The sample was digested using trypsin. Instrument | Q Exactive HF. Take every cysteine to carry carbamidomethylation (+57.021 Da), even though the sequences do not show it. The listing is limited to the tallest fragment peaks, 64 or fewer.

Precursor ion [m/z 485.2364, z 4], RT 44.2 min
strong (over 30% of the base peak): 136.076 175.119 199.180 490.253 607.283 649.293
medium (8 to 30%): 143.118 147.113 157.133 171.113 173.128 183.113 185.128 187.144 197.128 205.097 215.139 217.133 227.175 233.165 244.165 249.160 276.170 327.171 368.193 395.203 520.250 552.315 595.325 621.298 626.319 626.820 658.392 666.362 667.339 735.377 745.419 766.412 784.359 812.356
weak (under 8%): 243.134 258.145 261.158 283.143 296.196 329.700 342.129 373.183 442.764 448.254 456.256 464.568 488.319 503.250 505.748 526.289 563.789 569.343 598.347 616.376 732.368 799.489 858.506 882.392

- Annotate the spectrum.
  Imm-Y at 136.076, y5 at 607.283, b5 at 649.293, y8(2+) at 490.253, y1 at 175.119, b6 at 812.356, y3 at 395.203, int. FK at 276.170, y8(3+) at 327.171, y6(2+) at 368.193, a6 at 784.359, y6 at 735.377, a5 at 621.298, b4 at 520.250, b3 at 373.183, y9(2+) at 563.789

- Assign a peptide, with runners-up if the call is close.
  SREFEYFPFKPDGYR
Estimated confidence: 99%
Other contenders: none

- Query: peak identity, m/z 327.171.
  At m/z 327.171 the ion is y8(3+), which denotes the last 8 residues (PFKPDGYR), charge 3+.

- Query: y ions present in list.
  y1, y3, y5, y6, y8 and y9.